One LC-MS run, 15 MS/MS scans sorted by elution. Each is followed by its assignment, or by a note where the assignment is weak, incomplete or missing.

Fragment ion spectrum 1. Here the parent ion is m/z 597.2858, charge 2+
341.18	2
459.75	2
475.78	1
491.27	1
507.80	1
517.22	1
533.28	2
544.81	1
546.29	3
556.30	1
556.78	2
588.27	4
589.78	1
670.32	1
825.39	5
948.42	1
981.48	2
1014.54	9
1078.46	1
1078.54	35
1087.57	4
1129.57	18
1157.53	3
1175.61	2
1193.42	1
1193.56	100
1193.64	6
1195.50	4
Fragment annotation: 825.39 is y6, 981.48 is y8, 1078.54 is y9, 1014.54 is y9-CH4SO, 588.27 is parent-H2O(2+), 1193.56 is parent
Matches:
1. DPGVLDRM(ox)M(ox)K | 90%
Backbone bonds with an ion: 3 of 9
Taxon: Bos taurus
Neutral mass: 1192.557 Da

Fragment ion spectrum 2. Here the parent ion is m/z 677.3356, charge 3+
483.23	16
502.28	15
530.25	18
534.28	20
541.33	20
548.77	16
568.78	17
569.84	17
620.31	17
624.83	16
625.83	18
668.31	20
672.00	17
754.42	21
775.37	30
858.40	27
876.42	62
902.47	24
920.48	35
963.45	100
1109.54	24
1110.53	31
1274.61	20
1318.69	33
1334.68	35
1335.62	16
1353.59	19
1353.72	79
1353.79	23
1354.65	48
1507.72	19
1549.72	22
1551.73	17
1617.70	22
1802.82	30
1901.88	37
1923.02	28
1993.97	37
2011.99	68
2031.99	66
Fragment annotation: 502.28 is y4, 775.37 is y7, 876.42 is y8, 963.45 is y9, 1110.53 is y10, 1802.82 is y16, 1901.88 is y17, 541.33 is b5, 920.48 is b8, 534.28 is b9(2+), 858.40 is y8-H2O, 902.47 is b8-H2O, 568.78 is b10-H2O(2+)
Matches:
1. KVAIEYESFSTDSAFHAK | 90%
Backbone bonds with an ion: 8 of 17
Taxon: Bos taurus
Neutral mass: 2028.985 Da

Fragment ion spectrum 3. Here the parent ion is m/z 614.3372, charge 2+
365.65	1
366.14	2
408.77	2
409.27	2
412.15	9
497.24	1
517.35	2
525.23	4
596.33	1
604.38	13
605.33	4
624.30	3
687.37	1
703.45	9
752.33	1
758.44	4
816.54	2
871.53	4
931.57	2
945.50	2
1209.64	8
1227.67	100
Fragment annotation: 517.35 is y4, 604.38 is y5, 703.45 is y6, 408.77 is y7(2+), 931.57 is y8, 412.15 is b4, 525.23 is b5, 624.30 is b6, 497.24 is a5, 605.33 is parent-H2O(2+), 1227.67 is parent, 409.27 is y7(2+) iso1
Matches:
1. (pyro)-QANDLVSTLKR | 99%
Backbone bonds with an ion: 5 of 10
Taxon: Bos taurus
Neutral mass: 1226.660 Da

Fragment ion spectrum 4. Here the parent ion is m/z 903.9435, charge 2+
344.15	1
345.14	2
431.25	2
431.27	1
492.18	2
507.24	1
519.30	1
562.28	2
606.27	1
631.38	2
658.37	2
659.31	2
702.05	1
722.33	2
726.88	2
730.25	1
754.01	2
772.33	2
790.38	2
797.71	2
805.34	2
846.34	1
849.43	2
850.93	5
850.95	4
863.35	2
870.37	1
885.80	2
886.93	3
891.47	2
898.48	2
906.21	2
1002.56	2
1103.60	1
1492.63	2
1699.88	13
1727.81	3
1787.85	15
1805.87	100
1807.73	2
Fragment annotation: 631.38 is y6, 1002.56 is y10, 658.37 is y13(2+), 492.18 is b4, 805.34 is b7
Matches:
1. M(ox)NTELAESGLNLSVGQK | 60%
Neutral mass: 1805.872 Da

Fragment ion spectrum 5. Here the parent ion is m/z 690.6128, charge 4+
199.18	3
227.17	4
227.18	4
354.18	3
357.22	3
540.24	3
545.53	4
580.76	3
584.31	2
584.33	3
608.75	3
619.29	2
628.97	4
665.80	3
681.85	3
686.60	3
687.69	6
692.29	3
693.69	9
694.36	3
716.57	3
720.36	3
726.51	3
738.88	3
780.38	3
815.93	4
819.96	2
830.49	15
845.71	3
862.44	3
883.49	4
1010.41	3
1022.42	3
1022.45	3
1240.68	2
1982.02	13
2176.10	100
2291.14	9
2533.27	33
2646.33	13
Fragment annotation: 830.49 is y7, 1982.02 is y17, 693.69 is y18(3+), 2176.10 is y19, 2291.14 is y20, 2533.27 is y22, 2646.33 is y23, 227.17 is b2, 584.33 is b5, 681.85 is b12(2+), 862.44 is b23(3+), 199.18 is a2
Matches:
1. LLELDPPPKEDDENPNIPKPVSFR | 90%
Backbone bonds with an ion: 9 of 23
Neutral mass: 2758.422 Da

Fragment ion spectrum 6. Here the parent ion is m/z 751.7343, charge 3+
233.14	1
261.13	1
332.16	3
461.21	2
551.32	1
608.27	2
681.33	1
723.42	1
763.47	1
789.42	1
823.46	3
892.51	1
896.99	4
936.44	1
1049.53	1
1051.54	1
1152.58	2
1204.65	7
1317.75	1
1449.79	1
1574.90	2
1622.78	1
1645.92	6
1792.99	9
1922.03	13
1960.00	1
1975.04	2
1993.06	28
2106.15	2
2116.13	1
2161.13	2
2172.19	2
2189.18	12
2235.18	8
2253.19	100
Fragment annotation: 551.32 is y4, 763.47 is y6, 892.51 is y7, 1204.65 is y10, 1317.75 is y11, 723.42 is y12(2+), 1574.90 is y13, 1645.92 is y14, 823.46 is y14(2+), 1792.99 is y15, 896.99 is y15(2+), 1922.03 is y16, 1993.06 is y17, 2106.15 is y18, 261.13 is b2, 332.16 is b3, 461.21 is b4, 608.27 is b5, 936.44 is b8, 1049.53 is b9, 681.33 is b12(2+), 1960.00 is b17, 1975.04 is y17-H2O, 233.14 is a2, 2253.19 is parent
Matches:
1. M(ox)IAEFAEKLPNTELVKEFK | 99%
Backbone bonds with an ion: 13 of 18
Taxon: Bos taurus
Neutral mass: 2252.181 Da

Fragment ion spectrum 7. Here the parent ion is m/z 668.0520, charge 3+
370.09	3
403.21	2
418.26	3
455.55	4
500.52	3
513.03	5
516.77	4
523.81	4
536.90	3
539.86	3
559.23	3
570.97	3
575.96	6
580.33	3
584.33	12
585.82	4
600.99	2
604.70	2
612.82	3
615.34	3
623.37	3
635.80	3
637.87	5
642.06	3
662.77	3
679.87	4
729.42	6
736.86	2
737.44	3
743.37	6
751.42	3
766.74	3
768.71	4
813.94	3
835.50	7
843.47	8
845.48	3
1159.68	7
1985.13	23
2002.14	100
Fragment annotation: 729.42 is y7, 843.47 is y8, 584.33 is y11(2+), 835.50 is b7, 418.26 is b7(2+), 523.81 is b9(2+), 1159.68 is b10, 751.42 is b13(2+), 2002.14 is parent
Matches:
1. TIKHELLPNLNDLVAVGR | 90%
Backbone bonds with an ion: 5 of 17
Taxon: Bos taurus
Neutral mass: 2001.134 Da

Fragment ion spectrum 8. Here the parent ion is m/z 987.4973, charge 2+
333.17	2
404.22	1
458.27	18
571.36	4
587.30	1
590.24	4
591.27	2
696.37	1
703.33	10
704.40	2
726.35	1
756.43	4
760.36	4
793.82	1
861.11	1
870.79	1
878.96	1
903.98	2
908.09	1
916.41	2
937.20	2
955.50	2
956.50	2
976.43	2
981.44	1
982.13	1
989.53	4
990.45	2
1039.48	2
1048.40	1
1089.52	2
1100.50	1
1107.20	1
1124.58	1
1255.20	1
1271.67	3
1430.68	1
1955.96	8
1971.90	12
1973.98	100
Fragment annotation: 458.27 is y4, 571.36 is y5, 756.43 is y7, 1271.67 is y12, 590.24 is b5, 703.33 is b6, 760.36 is b7, 976.43 is b9, 1089.52 is b10, 955.50 is parent-CH4SO(2+), 1973.98 is parent
Matches:
1. AM(ox)IEEIGSELEGQIPVSR | 90%
Backbone bonds with an ion: 8 of 17
Taxon: Bos taurus
Neutral mass: 1972.980 Da

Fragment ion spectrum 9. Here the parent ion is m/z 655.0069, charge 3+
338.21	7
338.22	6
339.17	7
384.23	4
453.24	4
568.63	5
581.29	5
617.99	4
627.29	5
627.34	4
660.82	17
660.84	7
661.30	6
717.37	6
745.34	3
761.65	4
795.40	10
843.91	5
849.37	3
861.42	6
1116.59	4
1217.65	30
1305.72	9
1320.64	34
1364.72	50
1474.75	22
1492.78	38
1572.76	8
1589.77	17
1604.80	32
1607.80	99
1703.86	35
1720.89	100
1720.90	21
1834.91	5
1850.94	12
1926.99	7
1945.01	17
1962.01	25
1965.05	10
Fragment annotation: 1217.65 is y10, 1364.72 is y11, 1492.78 is y12, 1607.80 is y13, 1720.89 is y14, 795.40 is y13-H2O(2+), 1703.86 is y14-NH3, 338.21 is b3-H2O, 453.24 is b4-H2O, 581.29 is b5-H2O
Matches:
1. EILDQFTEEVVKQTQR | 90%
Backbone bonds with an ion: 5 of 15
Taxon: Bos taurus
Neutral mass: 1961.999 Da

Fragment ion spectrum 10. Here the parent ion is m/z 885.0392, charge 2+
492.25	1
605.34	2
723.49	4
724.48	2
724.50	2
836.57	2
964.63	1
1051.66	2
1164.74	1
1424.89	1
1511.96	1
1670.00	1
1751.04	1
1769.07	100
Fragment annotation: 723.49 is y6, 836.57 is y7, 964.63 is y8, 1051.66 is y9, 1164.74 is y10, 1424.89 is y12, 1511.96 is y13, 1670.00 is y15, 492.25 is b5, 605.34 is b6, 1769.07 is parent
Matches:
1. VSASFLLSQLPILKPR | 90%
Backbone bonds with an ion: 9 of 15
Taxon: Bos taurus
Neutral mass: 1768.064 Da

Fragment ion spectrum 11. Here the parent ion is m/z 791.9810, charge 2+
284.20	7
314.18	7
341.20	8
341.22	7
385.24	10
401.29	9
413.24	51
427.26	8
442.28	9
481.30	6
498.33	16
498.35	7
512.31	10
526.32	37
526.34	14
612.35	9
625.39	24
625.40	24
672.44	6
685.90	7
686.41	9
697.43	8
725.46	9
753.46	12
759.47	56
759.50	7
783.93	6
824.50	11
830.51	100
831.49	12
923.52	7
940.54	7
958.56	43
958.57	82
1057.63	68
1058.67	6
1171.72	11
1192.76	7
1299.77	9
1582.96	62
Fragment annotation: 401.29 is y3, 672.44 is y6, 759.47 is y7, 830.51 is y8, 958.57 is y9, 1057.63 is y10, 1299.77 is y12, 685.90 is y13(2+), 284.20 is b3, 413.24 is b4, 526.32 is b5, 625.39 is b6, 753.46 is b7, 824.50 is b8, 385.24 is a4, 498.33 is a5, 725.46 is a7, 1582.96 is parent, 341.22 is LVQ internal, 427.26 is LAEL internal
Matches:
1. VLAELVQASTGLLIR | 99%
Backbone bonds with an ion: 9 of 14
Taxon: Bos taurus
Neutral mass: 1581.947 Da

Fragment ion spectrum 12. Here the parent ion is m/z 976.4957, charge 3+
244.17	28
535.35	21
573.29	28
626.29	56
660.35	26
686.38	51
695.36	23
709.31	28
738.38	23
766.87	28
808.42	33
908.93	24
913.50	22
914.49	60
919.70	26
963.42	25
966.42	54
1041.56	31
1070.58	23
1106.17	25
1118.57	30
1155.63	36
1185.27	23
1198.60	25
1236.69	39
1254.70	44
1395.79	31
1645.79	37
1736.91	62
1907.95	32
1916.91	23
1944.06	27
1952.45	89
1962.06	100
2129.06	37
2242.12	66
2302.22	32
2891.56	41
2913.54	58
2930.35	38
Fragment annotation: 244.17 is y2, 573.29 is y5, 686.38 is y6, 913.50 is y8, 1041.56 is y9, 1395.79 is y12, 1962.06 is y18, 2302.22 is y21, 626.29 is b5, 966.42 is b8, 1645.79 is b15, 2129.06 is b19, 2242.12 is b20, 1944.06 is y18-H2O
Matches:
1. IFSYDPENPPGSEVLQIQNILAEEPK | 90%
Backbone bonds with an ion: 10 of 25
Taxon: Bos taurus
Neutral mass: 2926.465 Da

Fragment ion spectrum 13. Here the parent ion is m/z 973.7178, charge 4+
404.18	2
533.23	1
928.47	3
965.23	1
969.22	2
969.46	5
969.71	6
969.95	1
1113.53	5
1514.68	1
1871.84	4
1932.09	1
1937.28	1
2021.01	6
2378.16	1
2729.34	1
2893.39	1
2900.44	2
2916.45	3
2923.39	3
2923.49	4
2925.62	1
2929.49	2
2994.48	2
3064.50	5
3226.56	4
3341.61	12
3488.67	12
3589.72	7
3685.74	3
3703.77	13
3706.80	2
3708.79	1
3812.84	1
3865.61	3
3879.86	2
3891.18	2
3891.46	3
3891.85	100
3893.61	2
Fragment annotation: 2021.01 is y17, 2378.16 is y20, 2729.34 is y23, 3064.50 is y26, 3341.61 is y28, 3488.67 is y29, 3589.72 is y30, 3703.77 is y31, 404.18 is b4, 1514.68 is b13, 1871.84 is b16, 3685.74 is y31-H2O, 533.23 is b5-H2O, 969.22 is parent-H2O(4+), 969.46 is parent-NH3(4+), 3891.85 is parent, 969.71 is parent-NH3(4+) iso1
Matches:
1. STNTFNYATYHTLDEIYDFM(ox)DLLVAEHPQLVSK | 90%
Backbone bonds with an ion: 8 of 32
Taxon: Bos taurus
Neutral mass: 3890.842 Da

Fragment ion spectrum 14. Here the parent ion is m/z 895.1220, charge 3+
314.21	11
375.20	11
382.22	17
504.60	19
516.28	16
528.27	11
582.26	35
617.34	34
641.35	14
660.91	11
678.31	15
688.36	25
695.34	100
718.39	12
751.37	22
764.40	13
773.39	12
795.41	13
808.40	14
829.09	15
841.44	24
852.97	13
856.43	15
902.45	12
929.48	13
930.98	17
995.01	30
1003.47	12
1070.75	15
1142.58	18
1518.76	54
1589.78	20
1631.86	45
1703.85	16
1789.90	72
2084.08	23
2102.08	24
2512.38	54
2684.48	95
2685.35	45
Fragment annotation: 516.28 is y4, 617.34 is y5, 688.36 is y6, 1518.76 is y13, 1589.78 is y14, 795.41 is y14(2+), 1789.90 is y16, 930.98 is y17(2+), 995.01 is y18(2+), 2102.08 is y19, 582.26 is b5, 695.34 is b6, 751.37 is y13-NH3(2+), 2084.08 is y19-H2O, 678.31 is b6-NH3
Matches:
1. (pyro)-QNLDQLQASLAPYAEELQATVNQR | 90%
Backbone bonds with an ion: 9 of 23
Taxon: Bos taurus
Neutral mass: 2682.344 Da

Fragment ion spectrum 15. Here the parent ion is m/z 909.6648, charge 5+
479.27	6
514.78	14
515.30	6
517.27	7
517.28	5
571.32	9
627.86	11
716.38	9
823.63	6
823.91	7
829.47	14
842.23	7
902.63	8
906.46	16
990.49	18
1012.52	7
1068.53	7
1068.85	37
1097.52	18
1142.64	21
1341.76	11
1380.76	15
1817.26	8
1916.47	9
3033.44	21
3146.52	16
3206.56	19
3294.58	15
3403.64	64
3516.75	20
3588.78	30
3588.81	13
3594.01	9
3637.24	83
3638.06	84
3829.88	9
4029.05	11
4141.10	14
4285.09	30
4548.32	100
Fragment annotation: 3033.44 is y25, 3146.52 is y26, 1068.53 is y27(3+), 1097.52 is y28(3+), 3403.64 is y29, 3516.75 is y30, 4141.10 is y36, 517.28 is b5, 716.38 is b7, 829.47 is b8, 1341.76 is b13, 4285.09 is b38, 1380.76 is b14-H2O
Matches:
1. FGAQLAQIQALISGIEAQLSDVRADTERQNQEYQHLM(ox)DIK | 90%
Backbone bonds with an ion: 11 of 39
Taxon: Bos taurus
Neutral mass: 4543.288 Da

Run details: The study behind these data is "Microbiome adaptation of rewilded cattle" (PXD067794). This one is from Bos taurus. Microbial cells washed off faeces with tert-butanol/Tween buffer, bead-beaten in SDS lysis buffer, cleaned by SDS-PAGE, in-gel trypsin digestion; nano-LC-MS/MS on a timsTOF Pro. Experimental condition: material: feces; setting: rewilded free-ranging herd, forest and coastal foraging; extract: microbial cell protein, in-gel tryptic digest. The proteins underwent trypsin digestion. Acquisition was done on timsTOF Pro.